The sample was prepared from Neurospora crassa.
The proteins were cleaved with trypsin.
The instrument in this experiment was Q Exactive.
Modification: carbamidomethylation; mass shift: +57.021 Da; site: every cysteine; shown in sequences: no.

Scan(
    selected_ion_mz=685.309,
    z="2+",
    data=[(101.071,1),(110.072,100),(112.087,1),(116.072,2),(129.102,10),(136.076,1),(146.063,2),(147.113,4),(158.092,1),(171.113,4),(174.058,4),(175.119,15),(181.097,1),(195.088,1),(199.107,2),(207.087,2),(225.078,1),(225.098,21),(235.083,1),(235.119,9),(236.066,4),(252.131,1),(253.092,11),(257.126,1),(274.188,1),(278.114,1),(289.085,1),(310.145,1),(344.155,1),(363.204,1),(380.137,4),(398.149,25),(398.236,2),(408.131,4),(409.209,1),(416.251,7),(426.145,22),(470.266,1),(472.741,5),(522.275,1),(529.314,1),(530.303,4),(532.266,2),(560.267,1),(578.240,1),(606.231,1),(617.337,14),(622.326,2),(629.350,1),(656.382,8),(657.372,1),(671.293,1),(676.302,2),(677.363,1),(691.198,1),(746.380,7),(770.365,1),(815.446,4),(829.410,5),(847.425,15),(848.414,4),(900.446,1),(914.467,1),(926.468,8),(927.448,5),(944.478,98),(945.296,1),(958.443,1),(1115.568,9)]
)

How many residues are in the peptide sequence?
12 residues.

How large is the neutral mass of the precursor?
The m/z less the proton mass (1.00728), all multiplied by 2, is 1368.603 Da.

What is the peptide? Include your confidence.
(ac)-MDHPTESGAQVR - secure, 99%

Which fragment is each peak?
175.119 → y1 +R
274.188 → y2 +V
530.303 → y5 +GAQ
617.337 → y6 +S
746.380 → y7 +E
847.425 → y8 +T
944.478 → y9 +P
472.741 → y9 2+
174.058 → b1 +(ac)-M
289.085 → b2 +D
426.145 → b3 +H
158.092 → y1-NH3
829.410 → y8-H2O
926.468 → y9-H2O
927.448 → y9-NH3
532.266 → y10-H2O 2+
408.131 → b3-H2O
606.231 → b5-H2O
146.063 → a1
398.149 → a3
676.302 → precursor-H2O 2+
171.113 → internal PT-CO
181.097 → internal PT-H2O
199.107 → internal PT
225.098 → internal DH-CO
235.119 → internal HP
253.092 → internal DH
257.126 → internal GAQ
344.155 → internal SGAQ
101.071 → imm. Q
110.072 → imm. H
112.087 → imm. R-NH3